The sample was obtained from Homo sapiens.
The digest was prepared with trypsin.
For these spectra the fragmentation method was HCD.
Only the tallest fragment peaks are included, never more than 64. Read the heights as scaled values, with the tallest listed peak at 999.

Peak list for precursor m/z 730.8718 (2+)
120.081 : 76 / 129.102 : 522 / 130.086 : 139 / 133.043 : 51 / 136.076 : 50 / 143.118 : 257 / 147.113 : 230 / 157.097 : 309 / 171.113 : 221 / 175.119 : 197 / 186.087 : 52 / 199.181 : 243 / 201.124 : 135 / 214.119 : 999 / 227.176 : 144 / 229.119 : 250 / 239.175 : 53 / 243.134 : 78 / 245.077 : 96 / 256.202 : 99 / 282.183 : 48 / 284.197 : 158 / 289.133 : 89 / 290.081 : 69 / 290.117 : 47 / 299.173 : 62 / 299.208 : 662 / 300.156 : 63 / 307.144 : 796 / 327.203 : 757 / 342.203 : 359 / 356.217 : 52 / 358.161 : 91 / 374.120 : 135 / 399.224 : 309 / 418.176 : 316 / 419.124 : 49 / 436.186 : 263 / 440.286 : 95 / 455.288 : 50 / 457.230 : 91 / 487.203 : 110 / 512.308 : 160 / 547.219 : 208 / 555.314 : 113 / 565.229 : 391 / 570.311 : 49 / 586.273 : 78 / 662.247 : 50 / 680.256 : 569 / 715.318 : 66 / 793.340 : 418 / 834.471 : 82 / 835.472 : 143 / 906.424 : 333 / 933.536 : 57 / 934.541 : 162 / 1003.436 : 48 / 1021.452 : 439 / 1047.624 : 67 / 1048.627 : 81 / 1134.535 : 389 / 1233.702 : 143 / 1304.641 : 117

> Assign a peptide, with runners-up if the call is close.
#1 [+43.0058]-LGILDLLDEEC[+57.0215]K 99%

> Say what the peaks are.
{"214.12": "b2", "307.14": "y2", "327.20": "b3", "299.21": "a3", "680.26": "y5", "129.10": "a1", "1021.45": "y8", "793.34": "y6", "565.23": "y4", "1134.54": "y9", "342.20": "int. ILD", "906.42": "y7", "418.18": "y3-H2O", "157.10": "b1", "399.22": "int. GILD", "436.19": "y3", "143.12": "int. GI-CO", "229.12": "int. LD", "199.18": "int. IL-CO", "147.11": "y1", "171.11": "int. GI", "547.22": "y4-H2O", "284.20": "int. GIL", "227.18": "int. IL", "130.09": "y1-NH3", "201.12": "int. LD-CO", "374.12": "int. DEE", "1304.64": "y11", "555.31": "b5", "487.20": "int. LDEE", "245.08": "int. DE", "440.29": "b4", "358.16": "int. LDE", "457.23": "int. DLLD", "289.13": "y2-H2O", "290.08": "int. EC[+57.0215]", "133.04": "C(cam) immonium", "662.25": "y5-H2O", "455.29": "int. ILDL", "419.12": "int. EEC[+57.0215]", "1003.44": "y8-H2O", "290.12": "y2-NH3"}

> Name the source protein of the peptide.
Unconventional myosin-Va (MYO5A, Q9Y4I1), residues 503 to 514 (shared; other genes: 1).

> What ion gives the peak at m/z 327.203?
The signal at m/z 327.203 corresponds to b3, namely the first 3 residues (LGI), charge 1+.